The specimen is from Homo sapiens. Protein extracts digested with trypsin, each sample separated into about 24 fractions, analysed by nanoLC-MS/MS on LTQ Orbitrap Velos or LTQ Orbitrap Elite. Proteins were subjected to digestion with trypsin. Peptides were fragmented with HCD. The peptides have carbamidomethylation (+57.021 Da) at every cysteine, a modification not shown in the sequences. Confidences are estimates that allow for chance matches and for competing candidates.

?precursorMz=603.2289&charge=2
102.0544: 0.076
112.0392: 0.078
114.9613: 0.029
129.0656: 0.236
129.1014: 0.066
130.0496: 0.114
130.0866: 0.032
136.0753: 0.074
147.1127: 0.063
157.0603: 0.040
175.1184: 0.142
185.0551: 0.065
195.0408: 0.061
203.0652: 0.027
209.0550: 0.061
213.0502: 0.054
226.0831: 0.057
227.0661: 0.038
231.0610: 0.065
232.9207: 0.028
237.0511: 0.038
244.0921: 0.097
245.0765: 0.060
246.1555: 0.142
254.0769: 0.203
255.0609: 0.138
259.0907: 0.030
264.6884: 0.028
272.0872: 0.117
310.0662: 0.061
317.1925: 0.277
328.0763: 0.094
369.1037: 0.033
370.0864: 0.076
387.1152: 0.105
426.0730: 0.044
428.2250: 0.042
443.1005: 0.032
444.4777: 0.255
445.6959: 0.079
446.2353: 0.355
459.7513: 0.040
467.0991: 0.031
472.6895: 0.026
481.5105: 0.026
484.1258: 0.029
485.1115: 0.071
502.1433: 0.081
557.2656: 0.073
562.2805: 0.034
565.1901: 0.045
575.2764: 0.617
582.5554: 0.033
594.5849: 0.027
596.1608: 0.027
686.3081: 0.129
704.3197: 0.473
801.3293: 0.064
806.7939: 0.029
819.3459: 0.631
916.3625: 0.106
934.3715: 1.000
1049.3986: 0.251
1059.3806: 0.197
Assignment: (ac)-NDDDEEEAAR, very strong
Molecular formula: C45H68N14O25
Bonds covered: 9 of 9
Protein: Caldesmon (CALD1, Q05682)
Location: 30-39
Protein's organism: Homo sapiens
Measured neutral mass: 1204.443 Da
Annotated peaks: 934.3715: y8, 819.3459: y7, 575.2764: y5, 704.3197: y6, 446.2353: y4, 317.1925: y3, 1049.3986: y9, 129.0656: a1, 254.0769: b2-H2O, 175.1184: y1, 246.1555: y2, 255.0609: b2-NH3, 686.3081: y6-H2O, 272.0872: b2, 916.3625: y8-H2O, 387.1152: b3, 244.0921: a2, 502.1433: b4, 102.0544: E immonium, 370.0864: b3-NH3, 557.2656: y5-H2O, 485.1115: b4-NH3, 231.0610: int. DD, 801.3293: y7-H2O, 245.0765: int. DE, 428.2250: y4-H2O, 157.0603: b1, 227.0661: int. DE-H2O, 369.1037: b3-H2O, 259.0907: int. EE, 484.1258: b4-H2O, 203.0652: int. DD-CO